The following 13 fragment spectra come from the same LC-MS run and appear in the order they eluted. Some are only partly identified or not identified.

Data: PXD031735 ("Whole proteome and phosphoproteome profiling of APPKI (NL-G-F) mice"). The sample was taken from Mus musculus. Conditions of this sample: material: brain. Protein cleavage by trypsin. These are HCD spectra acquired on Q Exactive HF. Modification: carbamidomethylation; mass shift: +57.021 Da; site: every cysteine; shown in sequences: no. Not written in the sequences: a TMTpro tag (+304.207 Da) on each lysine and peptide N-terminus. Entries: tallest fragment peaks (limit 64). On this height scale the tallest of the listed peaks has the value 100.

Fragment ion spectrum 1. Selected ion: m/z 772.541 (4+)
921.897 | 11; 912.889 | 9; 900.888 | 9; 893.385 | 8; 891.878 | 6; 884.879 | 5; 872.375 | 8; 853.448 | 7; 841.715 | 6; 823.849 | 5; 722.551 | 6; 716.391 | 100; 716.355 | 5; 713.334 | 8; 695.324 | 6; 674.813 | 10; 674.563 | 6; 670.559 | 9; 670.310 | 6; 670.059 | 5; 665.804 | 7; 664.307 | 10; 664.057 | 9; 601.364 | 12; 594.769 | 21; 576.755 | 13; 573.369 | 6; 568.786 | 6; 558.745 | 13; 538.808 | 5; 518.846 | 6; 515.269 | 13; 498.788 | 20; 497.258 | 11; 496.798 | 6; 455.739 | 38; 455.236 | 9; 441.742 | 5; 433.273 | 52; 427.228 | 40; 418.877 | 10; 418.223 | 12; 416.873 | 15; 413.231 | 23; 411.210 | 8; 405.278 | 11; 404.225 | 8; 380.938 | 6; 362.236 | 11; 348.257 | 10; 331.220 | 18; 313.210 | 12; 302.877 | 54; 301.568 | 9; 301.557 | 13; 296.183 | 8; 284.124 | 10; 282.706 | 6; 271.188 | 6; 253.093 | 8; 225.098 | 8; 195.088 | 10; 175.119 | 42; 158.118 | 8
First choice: GAPADHGPEGS[+79.9663]GGERHS[+79.9663]DT[+79.9663]DS[+79.9663]DRR, 0.65
Neutral mass: 3086.135 Da
Explained peaks: 175.119 = y1 +R, 331.220 = y2 +R, 362.236 = b1 +G, 433.273 = b2 +A, 601.364 = b4 +PA, 716.391 = b5 +D, 853.448 = b6 +H, 427.228 = b6^2, 455.739 = b7^2 +G, 568.786 = b9^2 +PE, 313.210 = y2-18, 515.269 = y4-98, 418.223 = b6-18^2, 405.278 = a2, 573.369 = a4, 195.088 = HG internal, 225.098 = DH-28 internal, 253.093 = DH internal, 284.124 = PAD internal

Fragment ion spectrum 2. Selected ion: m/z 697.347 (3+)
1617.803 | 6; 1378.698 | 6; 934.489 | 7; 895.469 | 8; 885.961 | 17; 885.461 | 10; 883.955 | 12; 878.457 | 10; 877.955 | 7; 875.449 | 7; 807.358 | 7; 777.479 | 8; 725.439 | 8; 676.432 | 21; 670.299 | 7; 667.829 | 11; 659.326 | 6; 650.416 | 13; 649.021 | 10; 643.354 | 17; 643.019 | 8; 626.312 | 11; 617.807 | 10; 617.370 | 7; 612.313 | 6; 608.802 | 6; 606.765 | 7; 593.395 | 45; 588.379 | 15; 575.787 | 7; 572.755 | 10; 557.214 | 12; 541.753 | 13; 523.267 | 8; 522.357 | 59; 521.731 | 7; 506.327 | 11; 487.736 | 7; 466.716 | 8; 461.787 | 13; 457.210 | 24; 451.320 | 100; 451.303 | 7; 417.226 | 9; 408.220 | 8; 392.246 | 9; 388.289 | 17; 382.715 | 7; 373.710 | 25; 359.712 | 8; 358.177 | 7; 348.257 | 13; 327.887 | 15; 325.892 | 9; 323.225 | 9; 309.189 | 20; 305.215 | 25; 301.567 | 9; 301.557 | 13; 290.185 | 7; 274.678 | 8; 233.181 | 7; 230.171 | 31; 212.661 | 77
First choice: SRS[+79.9663]ESETSTM[+15.9949]AAK selected as M+1, 0.95
Mods: phosphorylation on S3 and oxidation on M10
Protein match: Protein ARK2N (Ark2n, Q8BH50)
Neutral mass: 2089.019 Da (M+1 peak)
Order taken from the database: E4-M10
Explained peaks: 451.320 = y1 +K, 522.357 = y2 +A, 593.395 = y3 +A, 392.246 = b1 +S, 274.678 = b2^2 +R, 358.177 = b3^2 +S[+79.9663], 676.432 = y4-64, 777.479 = y5-64, 617.370 = b3-98, 309.189 = b3-98^2, 373.710 = b4-98^2, 417.226 = b5-98^2, 457.210 = b5-18^2, 521.731 = b6-18^2, 575.787 = b8-98^2, 626.312 = b9-98^2, 305.215 = tag ion

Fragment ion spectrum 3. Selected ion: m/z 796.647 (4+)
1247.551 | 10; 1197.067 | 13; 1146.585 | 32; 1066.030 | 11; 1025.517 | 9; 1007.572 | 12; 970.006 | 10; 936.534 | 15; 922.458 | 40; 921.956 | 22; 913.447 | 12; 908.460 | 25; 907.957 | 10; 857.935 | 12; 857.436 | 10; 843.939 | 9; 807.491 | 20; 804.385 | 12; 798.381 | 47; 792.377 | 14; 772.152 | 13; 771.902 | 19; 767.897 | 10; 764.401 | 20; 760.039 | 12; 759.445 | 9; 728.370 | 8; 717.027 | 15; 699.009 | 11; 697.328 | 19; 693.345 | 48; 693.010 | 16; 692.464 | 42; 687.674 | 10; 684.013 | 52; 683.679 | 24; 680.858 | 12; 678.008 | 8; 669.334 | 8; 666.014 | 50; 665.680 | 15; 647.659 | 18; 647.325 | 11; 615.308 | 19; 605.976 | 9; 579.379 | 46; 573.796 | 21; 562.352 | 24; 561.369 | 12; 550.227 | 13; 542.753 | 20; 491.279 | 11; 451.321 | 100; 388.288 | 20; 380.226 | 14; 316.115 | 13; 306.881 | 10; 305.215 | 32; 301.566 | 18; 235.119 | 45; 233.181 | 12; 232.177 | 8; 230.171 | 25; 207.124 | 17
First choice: RTQS[+79.9663]SGQDGRPQEEPHAEDLQK selected as M+2, 0.45; or RTQSS[+79.9663]GQDGRPQEEPHAEDLQK selected as M+2, 0.20; or RT[+79.9663]QSSGQDGRPQEEPHAEDLQK selected as M+2, 0.20
The peaks do not settle the modification site.
Protein match: Phosphatidylinositol 4-phosphate 5-kinase type-1 gamma (Pip5k1c, O70161)
Neutral mass: 3182.559 Da (M+2 peak)
Explained peaks under the best match: 451.321 = y1 +K, 579.379 = y2 +Q, 692.464 = y3 +L, 807.491 = y4 +D, 936.534 = y5 +E, 1007.572 = y6 +A, 561.369 = y2-18, 562.352 = y2-17, 759.445 = b4-98, 380.226 = b4-98^2, 1146.585 = b8-98, 573.796 = b8-98^2, 921.956 = b14-98^2, 316.115 = AED internal, 550.227 = PHAED internal, 305.215 = tag ion, 922.458 = b14-98^2 isotope

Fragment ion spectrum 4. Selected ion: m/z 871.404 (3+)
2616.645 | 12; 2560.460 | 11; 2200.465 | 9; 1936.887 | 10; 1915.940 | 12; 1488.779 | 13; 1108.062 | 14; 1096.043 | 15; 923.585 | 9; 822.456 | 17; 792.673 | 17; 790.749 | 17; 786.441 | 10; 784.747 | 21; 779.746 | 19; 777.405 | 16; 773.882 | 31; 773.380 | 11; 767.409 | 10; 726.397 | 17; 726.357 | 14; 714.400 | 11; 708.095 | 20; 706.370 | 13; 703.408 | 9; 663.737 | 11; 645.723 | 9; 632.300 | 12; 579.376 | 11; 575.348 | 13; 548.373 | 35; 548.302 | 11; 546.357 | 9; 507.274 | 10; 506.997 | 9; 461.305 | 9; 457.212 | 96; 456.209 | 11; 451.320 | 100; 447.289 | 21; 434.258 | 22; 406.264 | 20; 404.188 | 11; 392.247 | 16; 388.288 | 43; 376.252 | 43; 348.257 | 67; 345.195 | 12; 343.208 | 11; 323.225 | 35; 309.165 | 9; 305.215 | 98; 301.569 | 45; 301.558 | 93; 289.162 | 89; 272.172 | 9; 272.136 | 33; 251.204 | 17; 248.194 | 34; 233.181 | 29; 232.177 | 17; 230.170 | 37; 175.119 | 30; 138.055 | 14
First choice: AAQQT[+79.9663]KGS[+79.9663]YM[+15.9949]EVEDNR selected as M+1, 0.40; or AAQQTKGS[+79.9663]Y[+79.9663]M[+15.9949]EVEDNR selected as M+1, 0.30; or AAQQT[+79.9663]KGSY[+79.9663]M[+15.9949]EVEDNR selected as M+1, 0.20
The peaks do not settle the modification site.
Protein match: Aquaporin-4 (Aqp4, P55088)
Neutral mass: 2611.190 Da (M+1 peak)
Explained peaks under the best match: 175.119 = y1 +R, 289.162 = y2 +N, 404.188 = y3 +D, 632.300 = y5 +VE, 376.252 = b1 +A, 447.289 = b2 +A, 575.348 = b3 +Q, 703.408 = b4 +Q, 272.136 = y2-17, 786.441 = b5-98, 348.257 = a1, 305.215 = tag ion

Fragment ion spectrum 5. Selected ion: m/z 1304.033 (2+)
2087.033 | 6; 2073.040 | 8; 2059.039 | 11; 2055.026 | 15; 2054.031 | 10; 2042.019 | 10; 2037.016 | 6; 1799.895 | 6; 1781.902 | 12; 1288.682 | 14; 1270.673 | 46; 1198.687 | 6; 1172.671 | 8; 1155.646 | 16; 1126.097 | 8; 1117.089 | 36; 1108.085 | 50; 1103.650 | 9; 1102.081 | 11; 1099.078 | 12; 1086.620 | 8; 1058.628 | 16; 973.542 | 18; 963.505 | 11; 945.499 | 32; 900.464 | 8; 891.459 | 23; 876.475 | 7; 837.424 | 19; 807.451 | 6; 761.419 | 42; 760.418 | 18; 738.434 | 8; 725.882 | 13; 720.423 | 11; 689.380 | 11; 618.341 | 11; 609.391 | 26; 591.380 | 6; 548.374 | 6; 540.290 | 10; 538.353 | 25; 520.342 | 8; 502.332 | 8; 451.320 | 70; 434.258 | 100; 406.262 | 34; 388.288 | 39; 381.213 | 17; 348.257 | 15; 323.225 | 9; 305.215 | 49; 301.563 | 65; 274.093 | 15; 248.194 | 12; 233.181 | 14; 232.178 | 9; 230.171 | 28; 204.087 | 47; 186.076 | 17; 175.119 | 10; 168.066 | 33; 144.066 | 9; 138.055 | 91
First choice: EPSAAGRLS[+79.9663]DS[+79.9663]S[+79.9663]S[+79.9663]EASK, 0.98
Mods: phosphorylation on S9, phosphorylation on S11, phosphorylation on S12 and phosphorylation on S13
Protein match: Sodium channel protein type 1 subunit alpha (Scn1a, A2APX8)
Neutral mass: 2606.051 Da
Order taken from the database: P2-S3, G6-R7, S9-S13
Explained peaks: 451.320 = y1 +K, 538.353 = y2 +S, 609.391 = y3 +A, 738.434 = y4 +E, 434.258 = b1 +E, 618.341 = b3 +PS, 689.380 = b4 +A, 760.418 = b5 +A, 973.542 = b7 +GR, 1086.620 = b8 +L, 520.342 = y2-18, 591.380 = y3-18, 720.423 = y4-18, 807.451 = y5-98, 1155.646 = b9-98, 1270.673 = b10-98, 406.262 = a1, 1058.628 = a8, 540.290 = PSAAGR internal, 305.215 = tag ion

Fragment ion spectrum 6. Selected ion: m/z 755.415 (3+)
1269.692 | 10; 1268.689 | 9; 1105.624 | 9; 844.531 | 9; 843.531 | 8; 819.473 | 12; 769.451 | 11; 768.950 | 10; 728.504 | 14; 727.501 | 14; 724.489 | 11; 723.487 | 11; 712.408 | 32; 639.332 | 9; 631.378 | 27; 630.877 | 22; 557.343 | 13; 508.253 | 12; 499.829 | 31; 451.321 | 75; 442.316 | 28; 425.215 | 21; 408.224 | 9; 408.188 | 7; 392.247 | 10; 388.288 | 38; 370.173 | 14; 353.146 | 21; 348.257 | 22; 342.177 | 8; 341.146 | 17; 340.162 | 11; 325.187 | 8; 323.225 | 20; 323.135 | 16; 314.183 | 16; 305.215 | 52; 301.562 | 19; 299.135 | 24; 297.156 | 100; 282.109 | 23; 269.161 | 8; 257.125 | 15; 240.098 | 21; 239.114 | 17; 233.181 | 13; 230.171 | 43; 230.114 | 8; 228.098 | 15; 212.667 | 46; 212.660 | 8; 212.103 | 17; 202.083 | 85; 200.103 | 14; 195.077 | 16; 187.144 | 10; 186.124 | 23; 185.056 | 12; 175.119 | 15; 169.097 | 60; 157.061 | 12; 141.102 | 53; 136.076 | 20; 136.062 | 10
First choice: not identified
Neutral mass: 2263.223 Da

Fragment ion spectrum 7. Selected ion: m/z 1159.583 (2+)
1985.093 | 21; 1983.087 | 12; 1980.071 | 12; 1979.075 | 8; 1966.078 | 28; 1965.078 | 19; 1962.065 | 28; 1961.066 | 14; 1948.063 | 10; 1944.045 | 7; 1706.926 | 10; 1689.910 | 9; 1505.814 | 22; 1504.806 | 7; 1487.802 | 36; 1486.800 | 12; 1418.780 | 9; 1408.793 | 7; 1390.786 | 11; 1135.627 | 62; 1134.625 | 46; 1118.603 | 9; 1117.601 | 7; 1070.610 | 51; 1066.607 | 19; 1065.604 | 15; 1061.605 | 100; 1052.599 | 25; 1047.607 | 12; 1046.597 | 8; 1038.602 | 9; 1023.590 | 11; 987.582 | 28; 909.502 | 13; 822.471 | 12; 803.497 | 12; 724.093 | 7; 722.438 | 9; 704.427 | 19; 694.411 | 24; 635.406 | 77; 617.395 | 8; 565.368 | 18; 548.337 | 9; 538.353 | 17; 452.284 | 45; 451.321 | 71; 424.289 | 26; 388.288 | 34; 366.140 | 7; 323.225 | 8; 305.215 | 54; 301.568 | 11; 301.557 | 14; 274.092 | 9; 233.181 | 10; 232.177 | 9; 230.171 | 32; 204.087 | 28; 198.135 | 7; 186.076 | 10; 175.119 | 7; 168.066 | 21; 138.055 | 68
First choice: FLEQSRS[+79.9663]PSVS[+79.9663]PSK selected as M+1, 0.80; or FLEQSRS[+79.9663]PS[+79.9663]VSPSK selected as M+1, 0.15
The peaks do not settle the modification site.
Protein match: Syndetin (Vps50, Q8CI71)
Neutral mass: 2317.151 Da (M+1 peak)
Explained peaks under the best match: 451.321 = y1 +K, 538.353 = y2 +S, 635.406 = y3 +P, 452.284 = b1 +F, 565.368 = b2 +L, 694.411 = b3 +E, 822.471 = b4 +Q, 909.502 = b5 +S, 1065.604 = b6 +R, 617.395 = y3-18, 704.427 = y4-98, 803.497 = y5-98, 987.582 = y7-98, 1134.625 = b7-98, 424.289 = a1, 305.215 = tag ion, 1066.607 = b6 isotope, 1135.627 = b7-98 isotope

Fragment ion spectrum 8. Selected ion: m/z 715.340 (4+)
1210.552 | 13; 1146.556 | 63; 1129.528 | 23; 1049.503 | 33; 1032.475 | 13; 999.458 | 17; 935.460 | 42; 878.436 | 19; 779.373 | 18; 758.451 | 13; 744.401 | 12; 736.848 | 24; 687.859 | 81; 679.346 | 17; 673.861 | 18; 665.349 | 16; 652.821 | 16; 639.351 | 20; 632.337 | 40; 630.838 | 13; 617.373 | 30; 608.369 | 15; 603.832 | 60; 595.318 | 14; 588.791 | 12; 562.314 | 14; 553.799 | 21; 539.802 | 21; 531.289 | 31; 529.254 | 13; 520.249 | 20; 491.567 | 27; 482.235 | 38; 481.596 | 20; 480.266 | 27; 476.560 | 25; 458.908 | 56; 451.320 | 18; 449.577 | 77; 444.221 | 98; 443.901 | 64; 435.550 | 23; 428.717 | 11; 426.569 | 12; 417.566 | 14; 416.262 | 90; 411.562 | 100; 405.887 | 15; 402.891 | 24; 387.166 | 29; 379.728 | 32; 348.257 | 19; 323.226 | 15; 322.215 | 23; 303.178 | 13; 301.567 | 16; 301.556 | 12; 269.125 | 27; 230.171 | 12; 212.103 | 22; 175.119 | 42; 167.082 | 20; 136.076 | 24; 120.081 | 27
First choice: WRPHSPDGPRS[+79.9663]TGWREHMER, 0.20; or MSAAQVSSSRRQSCY[+79.9663]LCDLPR selected as M+2, 0.20
Neutral mass: 2857.331 Da
Explained peaks under the best match: 175.119 = y1 +R

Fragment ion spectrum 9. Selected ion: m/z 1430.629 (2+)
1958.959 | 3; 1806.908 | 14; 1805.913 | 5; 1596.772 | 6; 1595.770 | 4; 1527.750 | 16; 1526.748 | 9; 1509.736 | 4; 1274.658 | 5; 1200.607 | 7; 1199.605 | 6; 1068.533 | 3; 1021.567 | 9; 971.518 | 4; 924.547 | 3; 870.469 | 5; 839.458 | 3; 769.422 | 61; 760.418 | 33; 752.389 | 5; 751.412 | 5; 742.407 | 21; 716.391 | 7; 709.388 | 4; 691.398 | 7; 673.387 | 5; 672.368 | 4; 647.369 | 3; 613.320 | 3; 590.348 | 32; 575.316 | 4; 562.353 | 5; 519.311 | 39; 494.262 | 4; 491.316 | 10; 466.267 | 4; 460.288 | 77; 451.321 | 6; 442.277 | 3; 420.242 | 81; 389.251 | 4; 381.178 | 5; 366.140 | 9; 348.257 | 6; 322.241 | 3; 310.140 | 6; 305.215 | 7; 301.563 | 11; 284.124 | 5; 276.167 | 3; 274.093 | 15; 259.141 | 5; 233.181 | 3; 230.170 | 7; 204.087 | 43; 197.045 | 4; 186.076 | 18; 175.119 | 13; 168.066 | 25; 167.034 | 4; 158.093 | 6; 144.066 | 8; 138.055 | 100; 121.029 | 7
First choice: DSLFT[+79.9663]PEDS[+79.9663]GFCSLSWDK selected as M+1, 0.15; or ECT[+79.9663]PWADAECEEIPGRWITR, 0.10; or DSLFT[+79.9663]PEDSGFCS[+79.9663]LSWDK selected as M+1, 0.05
Neutral mass: 2859.243 Da (M+1 peak)
Explained peaks under the best match: 451.321 = y1 +K, 839.458 = y4 +SWD, 1199.605 = y7 +CSL, 420.242 = b1 +D, 1021.567 = y6-18, 305.215 = tag ion, 1200.607 = y7 isotope

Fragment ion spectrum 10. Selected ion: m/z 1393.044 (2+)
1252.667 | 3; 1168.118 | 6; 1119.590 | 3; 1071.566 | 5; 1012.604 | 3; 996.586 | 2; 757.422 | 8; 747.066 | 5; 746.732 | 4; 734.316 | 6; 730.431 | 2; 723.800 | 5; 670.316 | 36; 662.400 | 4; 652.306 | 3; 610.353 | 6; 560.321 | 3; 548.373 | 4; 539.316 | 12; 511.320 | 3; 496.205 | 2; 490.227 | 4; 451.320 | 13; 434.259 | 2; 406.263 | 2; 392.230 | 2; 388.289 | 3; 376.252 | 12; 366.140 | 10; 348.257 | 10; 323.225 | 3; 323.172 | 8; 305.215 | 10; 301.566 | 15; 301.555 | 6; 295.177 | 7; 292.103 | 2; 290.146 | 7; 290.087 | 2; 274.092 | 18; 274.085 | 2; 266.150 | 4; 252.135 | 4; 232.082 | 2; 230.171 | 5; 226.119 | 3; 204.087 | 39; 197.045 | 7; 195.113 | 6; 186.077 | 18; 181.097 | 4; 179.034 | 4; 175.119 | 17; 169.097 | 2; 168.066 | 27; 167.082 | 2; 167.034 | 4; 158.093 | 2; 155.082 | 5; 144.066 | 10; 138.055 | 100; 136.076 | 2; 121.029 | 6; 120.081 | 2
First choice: AYAFWQSS[+79.9663]EDAGT[+79.9663]GDPM[+15.9949]AEDR selected as M+1, 0.35; or AYAFWQS[+79.9663]SEDAGT[+79.9663]GDPM[+15.9949]AEDR selected as M+1, 0.30; or AYAFWQS[+79.9663]S[+79.9663]EDAGTGDPM[+15.9949]AEDR selected as M+1, 0.25
The peaks do not settle the modification site.
Protein match: Potassium voltage-gated channel subfamily KQT member 3 (Kcnq3, Q8K3F6)
Neutral mass: 2784.073 Da (M+1 peak)
Explained peaks under the best match: 175.119 = y1 +R, 290.146 = y2 +D, 490.227 = y4 +AE, 734.316 = y6 +PM[+15.9949], 376.252 = b1 +A, 539.316 = b2 +Y, 610.353 = b3 +A, 757.422 = b4 +F, 1071.566 = b6 +WQ, 158.093 = y1-17, 670.316 = y6-64, 348.257 = a1, 511.320 = a2, 120.081 = F immonium, 136.076 = Y immonium, 305.215 = tag ion

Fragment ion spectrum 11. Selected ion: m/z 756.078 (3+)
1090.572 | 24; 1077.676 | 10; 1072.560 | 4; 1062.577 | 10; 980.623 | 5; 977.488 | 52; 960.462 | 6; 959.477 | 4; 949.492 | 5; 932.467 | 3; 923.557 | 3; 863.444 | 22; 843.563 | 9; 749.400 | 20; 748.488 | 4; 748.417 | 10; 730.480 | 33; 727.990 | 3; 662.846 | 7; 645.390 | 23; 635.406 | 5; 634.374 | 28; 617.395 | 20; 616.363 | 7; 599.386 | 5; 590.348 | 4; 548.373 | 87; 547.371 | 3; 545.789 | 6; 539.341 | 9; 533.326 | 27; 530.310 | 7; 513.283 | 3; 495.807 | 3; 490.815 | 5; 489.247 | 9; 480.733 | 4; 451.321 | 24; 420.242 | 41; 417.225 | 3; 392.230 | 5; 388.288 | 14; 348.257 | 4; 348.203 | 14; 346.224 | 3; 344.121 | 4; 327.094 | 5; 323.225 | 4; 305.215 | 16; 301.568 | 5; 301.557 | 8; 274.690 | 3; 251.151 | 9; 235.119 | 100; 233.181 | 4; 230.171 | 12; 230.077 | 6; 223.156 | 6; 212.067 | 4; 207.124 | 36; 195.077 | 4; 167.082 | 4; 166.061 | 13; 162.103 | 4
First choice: DLTNNNIPHLLS[+79.9663]PK selected as M+2, 0.65
Neutral mass: 2265.212 Da (M+2 peak)
Explained peaks: 451.321 = y1 +K, 548.373 = y2 +P, 274.690 = y2^2, 420.242 = b1 +D, 533.326 = b2 +L, 634.374 = b3 +T, 748.417 = b4 +N, 617.395 = y3-98, 730.480 = y4-98, 843.563 = y5-98, 980.623 = y6-98, 490.815 = y6-98^2, 1077.676 = y7-98, 539.341 = y7-98^2, 616.363 = b3-18, 959.477 = b6-17, 1072.560 = b7-17, 207.124 = PH-28 internal, 223.156 = HL-28 internal, 235.119 = PH internal, 251.151 = HL internal, 348.203 = IPH internal, 305.215 = tag ion

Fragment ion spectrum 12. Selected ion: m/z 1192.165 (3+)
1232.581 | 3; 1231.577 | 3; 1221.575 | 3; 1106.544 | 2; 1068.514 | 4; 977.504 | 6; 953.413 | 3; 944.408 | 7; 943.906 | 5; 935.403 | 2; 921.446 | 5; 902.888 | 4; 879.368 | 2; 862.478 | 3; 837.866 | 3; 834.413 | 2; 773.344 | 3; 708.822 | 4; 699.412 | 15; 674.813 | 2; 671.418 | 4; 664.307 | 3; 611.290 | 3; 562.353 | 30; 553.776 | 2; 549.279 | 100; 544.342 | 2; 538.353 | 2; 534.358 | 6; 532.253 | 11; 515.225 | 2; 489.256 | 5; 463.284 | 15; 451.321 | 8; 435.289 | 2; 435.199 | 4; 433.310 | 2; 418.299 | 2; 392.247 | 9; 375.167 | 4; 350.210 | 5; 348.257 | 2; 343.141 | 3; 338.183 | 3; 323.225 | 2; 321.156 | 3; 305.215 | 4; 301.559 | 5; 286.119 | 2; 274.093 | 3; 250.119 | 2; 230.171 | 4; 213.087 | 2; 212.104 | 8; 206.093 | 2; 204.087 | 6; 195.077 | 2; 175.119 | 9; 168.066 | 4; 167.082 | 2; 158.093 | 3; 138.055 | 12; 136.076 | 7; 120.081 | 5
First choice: SAVHYDEDS[+79.9663]GSEEET[+79.9663]LQYFSAVDPNYR selected as M+2, 0.35; or SAVHYDEDS[+79.9663]GS[+79.9663]EEETLQYFSAVDPNYR selected as M+2, 0.30; or SAVHYDEDSGS[+79.9663]EEET[+79.9663]LQYFSAVDPNYR selected as M+2, 0.30
The peaks do not settle the modification site.
Protein match: Autophagy-related protein 2 homolog B (Atg2b, Q80XK6)
Neutral mass: 3573.473 Da (M+2 peak)
Explained peaks under the best match: 175.119 = y1 +R, 338.183 = y2 +Y, 549.279 = y4 +PN, 664.307 = y5 +D, 834.413 = y7 +AV, 921.446 = y8 +S, 1068.514 = y9 +F, 1231.577 = y10 +Y, 392.247 = b1 +S, 463.284 = b2 +A, 562.353 = b3 +V, 699.412 = b4 +H, 350.210 = b4^2, 862.478 = b5 +Y, 977.504 = b6 +D, 489.256 = b6^2, 1106.544 = b7 +E, 553.776 = b7^2, 1221.575 = b8 +D, 611.290 = b8^2, 158.093 = y1-17, 321.156 = y2-17, 435.199 = y3-17, 532.253 = y4-17, 544.342 = b3-18, 435.289 = a2, 534.358 = a3, 671.418 = a4, 212.104 = PN internal, 213.087 = DP internal, 375.167 = PNY internal, 515.225 = VHYD internal, 120.081 = F immonium, 136.076 = Y immonium, 305.215 = tag ion, 1232.581 = y10 isotope

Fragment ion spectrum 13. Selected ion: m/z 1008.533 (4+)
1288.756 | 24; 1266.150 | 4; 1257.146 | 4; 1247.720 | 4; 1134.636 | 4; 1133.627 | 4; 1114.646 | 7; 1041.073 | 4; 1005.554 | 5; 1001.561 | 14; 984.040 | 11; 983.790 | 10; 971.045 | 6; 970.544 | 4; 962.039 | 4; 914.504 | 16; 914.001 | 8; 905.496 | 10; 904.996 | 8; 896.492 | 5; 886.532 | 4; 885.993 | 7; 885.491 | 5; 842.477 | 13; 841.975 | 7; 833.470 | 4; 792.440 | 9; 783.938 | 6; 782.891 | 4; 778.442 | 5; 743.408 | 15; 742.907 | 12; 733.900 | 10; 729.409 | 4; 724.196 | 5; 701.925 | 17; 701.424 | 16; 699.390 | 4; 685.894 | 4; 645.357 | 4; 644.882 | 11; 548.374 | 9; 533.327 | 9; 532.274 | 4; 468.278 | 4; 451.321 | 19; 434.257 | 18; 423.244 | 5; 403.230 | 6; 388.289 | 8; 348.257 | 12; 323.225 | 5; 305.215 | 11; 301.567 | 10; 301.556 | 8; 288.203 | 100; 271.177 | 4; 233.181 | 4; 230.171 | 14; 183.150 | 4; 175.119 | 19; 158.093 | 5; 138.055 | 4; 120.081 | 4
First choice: EVS[+79.9663]SRPSTPGLSVVSGISATSEDIPNKIEDLR selected as M+2, 0.45; or EVSS[+79.9663]RPSTPGLSVVSGISATSEDIPNKIEDLR selected as M+2, 0.35; or EVSSRPST[+79.9663]PGLSVVSGISATSEDIPNKIEDLR selected as M+2, 0.10
The peaks do not settle the modification site.
Protein match: GTPase-activating protein and VPS9 domain-containing protein 1 (Gapvd1, Q6PAR5)
Neutral mass: 4030.103 Da (M+2 peak)
Explained peaks under the best match: 175.119 = y1 +R, 288.203 = y2 +L, 403.230 = y3 +D, 532.274 = y4 +E, 645.357 = y5 +I, 1288.756 = y8 +PNK, 644.882 = y8^2, 701.424 = y9^2 +I, 434.257 = b1 +E, 533.327 = b2 +V, 158.093 = y1-17, 271.177 = y2-17, 423.244 = b5-98^2, 699.390 = b11-98^2, 742.907 = b12-98^2, 782.891 = b12-18^2, 792.440 = b13-98^2, 841.975 = b14-98^2, 885.491 = b15-98^2, 914.001 = b16-98^2, 970.544 = b17-98^2, 886.532 = PNKIE internal, 1001.561 = PNKIED internal, 305.215 = tag ion, 701.925 = y9^2 isotope, 743.408 = b12-98^2 isotope, 842.477 = b14-98^2 isotope, 885.993 = b15-98^2 isotope, 914.504 = b16-98^2 isotope, 971.045 = b17-98^2 isotope